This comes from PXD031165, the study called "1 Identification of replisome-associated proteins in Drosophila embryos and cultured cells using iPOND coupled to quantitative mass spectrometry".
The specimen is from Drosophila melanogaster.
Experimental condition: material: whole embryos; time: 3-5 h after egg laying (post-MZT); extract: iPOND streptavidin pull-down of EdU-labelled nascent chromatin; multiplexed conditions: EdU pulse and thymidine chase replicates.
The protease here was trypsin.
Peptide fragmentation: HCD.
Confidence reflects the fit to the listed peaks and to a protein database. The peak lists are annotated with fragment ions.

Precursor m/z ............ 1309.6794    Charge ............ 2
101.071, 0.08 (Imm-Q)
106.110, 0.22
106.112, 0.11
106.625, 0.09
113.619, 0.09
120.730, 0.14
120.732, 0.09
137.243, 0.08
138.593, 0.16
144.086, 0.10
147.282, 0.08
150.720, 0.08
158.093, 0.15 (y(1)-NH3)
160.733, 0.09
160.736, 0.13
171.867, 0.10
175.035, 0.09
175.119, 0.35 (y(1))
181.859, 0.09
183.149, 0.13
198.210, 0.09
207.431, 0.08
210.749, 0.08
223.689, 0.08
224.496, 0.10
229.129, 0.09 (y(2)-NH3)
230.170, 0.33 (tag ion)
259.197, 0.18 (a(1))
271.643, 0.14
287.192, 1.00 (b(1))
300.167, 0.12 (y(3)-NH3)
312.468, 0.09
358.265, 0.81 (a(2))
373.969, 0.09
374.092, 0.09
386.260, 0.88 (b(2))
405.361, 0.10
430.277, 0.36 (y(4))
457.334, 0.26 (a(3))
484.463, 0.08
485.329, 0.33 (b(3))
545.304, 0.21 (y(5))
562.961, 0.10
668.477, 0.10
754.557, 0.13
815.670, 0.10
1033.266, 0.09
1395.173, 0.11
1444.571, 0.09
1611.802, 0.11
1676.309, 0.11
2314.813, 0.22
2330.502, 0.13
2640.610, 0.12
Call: (tmt)-GVVPLFGSEDEVTTQGLDDLAAR [very likely, 90%]
Calculated monoisotopic mass: 2617.3438 Da
Matched intensity: 55%
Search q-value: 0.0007
Neutral mass: 2617.344 Da
Residues whose order the peaks leave open: P4-D18, L20-A22